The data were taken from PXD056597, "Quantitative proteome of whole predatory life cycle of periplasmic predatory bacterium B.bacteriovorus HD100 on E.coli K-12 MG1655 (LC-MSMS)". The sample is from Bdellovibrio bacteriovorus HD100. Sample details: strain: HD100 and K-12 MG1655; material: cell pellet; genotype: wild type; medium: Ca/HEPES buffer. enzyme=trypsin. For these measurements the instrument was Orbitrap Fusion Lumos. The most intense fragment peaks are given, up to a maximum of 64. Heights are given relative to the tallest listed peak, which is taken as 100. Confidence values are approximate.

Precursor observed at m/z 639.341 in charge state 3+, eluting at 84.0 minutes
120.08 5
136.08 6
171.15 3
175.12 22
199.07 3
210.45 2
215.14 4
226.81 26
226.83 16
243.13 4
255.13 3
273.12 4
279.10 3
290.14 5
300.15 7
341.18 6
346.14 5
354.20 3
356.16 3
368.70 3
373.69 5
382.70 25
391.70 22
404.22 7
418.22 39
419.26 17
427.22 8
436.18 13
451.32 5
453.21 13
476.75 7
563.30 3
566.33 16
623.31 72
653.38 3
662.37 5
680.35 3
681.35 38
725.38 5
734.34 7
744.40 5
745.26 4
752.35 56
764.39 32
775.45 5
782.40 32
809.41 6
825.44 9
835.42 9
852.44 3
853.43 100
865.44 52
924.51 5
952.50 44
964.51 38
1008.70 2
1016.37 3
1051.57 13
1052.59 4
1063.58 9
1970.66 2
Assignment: [+304.2071]-NFDTAVVLEGIYDR, probability 99%
Intensity explained: 70%; Bond coverage: 11 of 13; Taxon: Bdellovibrio bacteriovorus; Neutral mass: 1915.001 Da
What each peak is: 120.08 [Imm-F]; 136.08 [Imm-Y]; 175.12 [y1]; 215.14 [LE-CO internal]; 243.13 [LE internal]; 273.12 [y2-NH3]; 279.10 [YD internal]; 290.14 [y2]; 300.15 [LEG internal]; 419.26 [b1]; 436.18 [y3-NH3]; 453.21 [y3]; 623.31 [y5]; 681.35 [b3]; 734.34 [y6-H2O]; 752.35 [y6]; 764.39 [b4-H2O]; 782.40 [b4]; 825.44 [a5]; 835.42 [b5-H2O]; 853.43 [b5]; 865.44 [y7]; 924.51 [a6]; 952.50 [b6]; 964.51 [y8]; 1051.57 [b7]; 1063.58 [y9]